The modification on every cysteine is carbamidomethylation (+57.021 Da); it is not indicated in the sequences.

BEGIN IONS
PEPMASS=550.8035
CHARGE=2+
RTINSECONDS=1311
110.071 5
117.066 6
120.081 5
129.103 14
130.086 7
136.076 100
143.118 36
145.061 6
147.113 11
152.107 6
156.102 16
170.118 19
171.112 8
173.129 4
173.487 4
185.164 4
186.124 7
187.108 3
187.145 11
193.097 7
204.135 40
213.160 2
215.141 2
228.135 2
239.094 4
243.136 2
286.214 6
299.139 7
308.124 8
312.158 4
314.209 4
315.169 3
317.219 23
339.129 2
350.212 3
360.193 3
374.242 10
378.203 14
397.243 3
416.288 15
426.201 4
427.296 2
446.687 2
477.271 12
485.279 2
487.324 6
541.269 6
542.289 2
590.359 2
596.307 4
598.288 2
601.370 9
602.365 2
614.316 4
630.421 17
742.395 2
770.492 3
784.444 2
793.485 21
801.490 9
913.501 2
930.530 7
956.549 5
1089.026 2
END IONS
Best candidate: SGYYK[+86.0368]VLGK 90%
Mods: hydroxyisobutyrylation on K5 | Elemental formula: C52H81N11O15 | Calculated monoisotopic mass: 1099.5914 Da | Precursor mass error: +1.0 ppm | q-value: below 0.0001 | Organism: Mus musculus | Observed mass: 1099.592 Da | Stretches of unproven order: S1-G2
Matched peaks:
| m/z | ion |
|---|---|
| 117.066 | a2 |
| 129.103 | y1-H2O |
| 130.086 | y1-NH3 |
| 136.076 | Y immonium |
| 143.118 | internal LG-CO |
| 145.061 | b2 |
| 147.113 | y1 |
| 171.112 | internal LG |
| 185.164 | internal VL-CO |
| 186.124 | y2-H2O |
| 187.108 | y2-NH3 |
| 204.135 | y2 |
| 213.160 | internal VL |
| 286.214 | internal K[+86.0368]V-CO |
| 308.124 | b3 |
| 314.209 | internal K[+86.0368]V |
| 317.219 | y3 |
| 378.203 | internal YK[+86.0368] |
| 397.243 | y6^2 |
| 416.288 | y4 |
| 427.296 | internal K[+86.0368]VL |
| 477.271 | internal YK[+86.0368]V |
| 541.269 | internal YYK[+86.0368] |
| 542.289 | precursor-NH3^2 |
| 590.359 | internal YK[+86.0368]VL |
| 598.288 | internal GYYK[+86.0368] |
| 630.421 | y5 |
| 793.485 | y6 |
| 956.549 | y7 |

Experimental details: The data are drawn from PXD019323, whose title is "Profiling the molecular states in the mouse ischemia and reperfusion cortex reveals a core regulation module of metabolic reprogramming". The sample is from Mus musculus. Cleaved with trypsin. These are HCD spectra acquired on Q Exactive Plus.